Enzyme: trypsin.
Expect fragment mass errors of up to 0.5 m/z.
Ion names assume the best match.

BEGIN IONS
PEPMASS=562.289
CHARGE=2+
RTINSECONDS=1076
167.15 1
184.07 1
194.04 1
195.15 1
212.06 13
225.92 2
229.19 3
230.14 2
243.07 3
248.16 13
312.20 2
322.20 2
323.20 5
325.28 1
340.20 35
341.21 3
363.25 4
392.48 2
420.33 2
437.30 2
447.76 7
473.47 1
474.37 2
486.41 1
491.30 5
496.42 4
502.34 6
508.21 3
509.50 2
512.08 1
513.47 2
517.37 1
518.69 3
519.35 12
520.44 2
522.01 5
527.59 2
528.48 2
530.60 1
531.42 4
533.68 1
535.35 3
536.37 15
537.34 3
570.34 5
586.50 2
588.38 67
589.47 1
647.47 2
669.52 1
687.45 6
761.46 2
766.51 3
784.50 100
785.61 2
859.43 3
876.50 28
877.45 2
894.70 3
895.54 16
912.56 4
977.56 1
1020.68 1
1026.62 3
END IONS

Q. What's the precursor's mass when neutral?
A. The m/z less the proton mass (1.00728), all multiplied by 2, is 1122.563 Da.

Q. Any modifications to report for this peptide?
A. No modification to report.

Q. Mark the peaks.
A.
248.16 y2
363.25 y3
491.30 y4
588.38 y5
687.45 y6
784.50 y7
912.56 y8
1026.62 y9
212.06 b2
340.20 b3
536.37 b5
876.50 b8
977.56 b9
474.37 y4-NH3
570.34 y5-H2O
766.51 y7-H2O
895.54 y8-NH3
322.20 b3-H2O
323.20 b3-NH3
420.33 b4-NH3
519.35 b5-NH3
859.43 b8-NH3
312.20 a3
520.44 b5-NH3 isotope
537.34 b5 isotope
589.47 y5 isotope
785.61 y7 isotope
877.45 b8 isotope

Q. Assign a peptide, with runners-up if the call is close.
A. PNQPVPQDTK
Confidence: very strong

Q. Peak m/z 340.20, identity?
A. The ion observed at m/z 340.20 is b3. It represents the first 3 residues (PNQ), charge 1+.

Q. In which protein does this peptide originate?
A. Neuroligin-1 (Nlgn1, Q99K10, Mus musculus), residues 572 to 581; the same sequence is also encoded elsewhere (other genes: 3).

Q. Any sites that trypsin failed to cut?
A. No site was missed.

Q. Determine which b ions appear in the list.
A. b2, b3, b5, b8 and b9.